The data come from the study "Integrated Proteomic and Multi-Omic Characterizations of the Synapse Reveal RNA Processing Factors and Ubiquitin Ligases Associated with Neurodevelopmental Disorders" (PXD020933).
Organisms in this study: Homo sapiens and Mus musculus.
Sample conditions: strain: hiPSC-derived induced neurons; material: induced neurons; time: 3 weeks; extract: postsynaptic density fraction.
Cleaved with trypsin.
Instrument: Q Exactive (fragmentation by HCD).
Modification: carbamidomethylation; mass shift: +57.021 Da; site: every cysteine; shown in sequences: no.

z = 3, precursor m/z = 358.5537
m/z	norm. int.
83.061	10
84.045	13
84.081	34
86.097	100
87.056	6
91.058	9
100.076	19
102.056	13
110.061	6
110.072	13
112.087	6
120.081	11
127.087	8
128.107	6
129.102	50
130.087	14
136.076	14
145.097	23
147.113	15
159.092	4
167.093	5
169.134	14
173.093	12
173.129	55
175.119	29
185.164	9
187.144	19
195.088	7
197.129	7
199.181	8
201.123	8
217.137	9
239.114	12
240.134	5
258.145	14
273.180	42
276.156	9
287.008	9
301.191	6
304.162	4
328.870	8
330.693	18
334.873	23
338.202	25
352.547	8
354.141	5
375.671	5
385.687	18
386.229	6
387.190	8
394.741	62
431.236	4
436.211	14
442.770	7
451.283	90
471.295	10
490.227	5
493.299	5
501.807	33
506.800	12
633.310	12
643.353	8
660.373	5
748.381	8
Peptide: TALDKTLRR - 0.65; alternatively TALKDTLRR - 0.25
Neutral mass: 1072.639 Da
Fragment assignments (first sequence): 175.119 -> y1 | 273.180 -> y4++ | 394.741 -> y6++ | 451.283 -> y7++ | 301.191 -> y7+++ | 173.093 -> b2 | 386.229 -> y6-NH3++ | 442.770 -> y7-NH3++ | 145.097 -> a2 | 352.547 -> parent-H2O+++ | 84.081 -> Imm-K-NH3 | 86.097 -> Imm-L/I | 112.087 -> Imm-R-NH3